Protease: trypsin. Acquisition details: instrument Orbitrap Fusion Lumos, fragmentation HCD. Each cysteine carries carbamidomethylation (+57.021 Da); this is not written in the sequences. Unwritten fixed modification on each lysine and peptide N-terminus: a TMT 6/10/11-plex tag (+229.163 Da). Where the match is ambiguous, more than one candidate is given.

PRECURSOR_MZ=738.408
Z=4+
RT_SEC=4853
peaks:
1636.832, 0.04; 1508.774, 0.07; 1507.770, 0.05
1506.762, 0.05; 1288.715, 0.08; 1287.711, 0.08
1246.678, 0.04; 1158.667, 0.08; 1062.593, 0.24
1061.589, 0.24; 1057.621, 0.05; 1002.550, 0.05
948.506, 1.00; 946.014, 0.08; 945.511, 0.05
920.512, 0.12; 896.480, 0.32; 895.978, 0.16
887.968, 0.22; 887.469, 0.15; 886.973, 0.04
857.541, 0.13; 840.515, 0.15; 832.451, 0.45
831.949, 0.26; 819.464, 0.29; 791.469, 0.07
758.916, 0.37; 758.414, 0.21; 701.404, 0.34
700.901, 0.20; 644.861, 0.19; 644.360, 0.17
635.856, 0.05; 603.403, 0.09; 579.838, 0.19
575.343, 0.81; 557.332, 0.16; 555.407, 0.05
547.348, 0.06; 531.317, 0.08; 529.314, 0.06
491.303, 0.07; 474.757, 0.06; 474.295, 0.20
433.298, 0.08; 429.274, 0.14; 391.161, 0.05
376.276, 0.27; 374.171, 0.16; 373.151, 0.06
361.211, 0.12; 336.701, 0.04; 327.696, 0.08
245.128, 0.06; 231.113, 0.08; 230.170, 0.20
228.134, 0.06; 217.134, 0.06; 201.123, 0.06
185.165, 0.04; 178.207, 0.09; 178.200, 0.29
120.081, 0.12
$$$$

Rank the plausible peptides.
{"MLTPFELVQFDIETAEPLRDK": 0.99}

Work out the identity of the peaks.
120.081: F immonium; 217.134: internal PF-CO; 228.134: internal VQ; 230.170: intact tag; 245.128: internal PF; 361.211: b1; 374.171: internal PFE; 376.276: y1; 391.161: internal QFD; 429.274: y5(2+); 474.295: b2; 491.303: y2; 529.314: y7(2+); 547.348: a3; 557.332: b3-H2O; 575.343: b3; 579.838: y8(2+); 644.360: y9(2+); 644.861: y9(2+) isotope; 700.901: y10(2+); 758.414: y11(2+); 758.916: y11(2+) isotope; 791.469: a5; 819.464: b5; 831.949: y12(2+); 832.451: y12(2+) isotope; 840.515: y5-NH3; 857.541: y5; 886.973: y13-H2O(2+); 887.469: y13-NH3(2+); 887.968: y13-NH3(2+) isotope; 895.978: y13(2+); 896.480: y13(2+) isotope; 920.512: a6; 945.511: y14(2+); 946.014: y14(2+) isotope; 948.506: b6; 1057.621: y7; 1061.589: b7; 1062.593: b7 isotope; 1158.667: y8; 1287.711: y9; 1288.715: b9